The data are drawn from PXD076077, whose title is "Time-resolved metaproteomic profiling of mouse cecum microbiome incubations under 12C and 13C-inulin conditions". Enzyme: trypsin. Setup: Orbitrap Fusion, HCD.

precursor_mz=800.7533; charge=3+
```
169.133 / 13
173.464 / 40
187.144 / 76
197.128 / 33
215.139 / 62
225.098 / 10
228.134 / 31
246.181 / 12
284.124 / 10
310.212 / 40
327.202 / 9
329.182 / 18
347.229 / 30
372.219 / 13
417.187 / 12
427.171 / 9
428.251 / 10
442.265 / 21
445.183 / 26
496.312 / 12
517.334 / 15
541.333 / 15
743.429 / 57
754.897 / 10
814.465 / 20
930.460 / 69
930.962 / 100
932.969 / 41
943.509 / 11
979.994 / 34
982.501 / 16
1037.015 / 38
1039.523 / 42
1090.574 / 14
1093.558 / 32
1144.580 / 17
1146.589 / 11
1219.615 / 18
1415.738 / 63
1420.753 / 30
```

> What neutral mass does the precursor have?
It comes to 2399.238 Da, via (m/z − 1.00728) × 3.

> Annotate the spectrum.
  930.962 y17++ M+1
  187.144 a2+
  930.460 y17++
  1415.738 y13+
  215.139 b2+
  743.429 y7+
  310.212 b3-H2O+
  1037.015 y19++
  979.994 y18++
  197.128 b2-H2O+
  1093.558 y20++
  228.134 internal LN
  347.229 y3+
  445.183 internal GYSH
  442.265 b4+
  814.465 y8+
  1219.615 y11+
  329.182 internal TLN
  541.333 b5+
  517.334 y5+
  1090.574 y10+
  372.219 y7++
  246.181 y2+
  943.509 y9+
  284.124 internal PEG
  428.251 internal TLNV
  225.098 internal SH
  327.202 internal LNV

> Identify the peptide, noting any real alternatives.
LTLNVGYSHPVEFEAPEGITVK, 99%

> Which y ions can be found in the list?
y2, y3, y5, y7, y8, y9, y10, y11, y13, y17, y18, y19 and y20.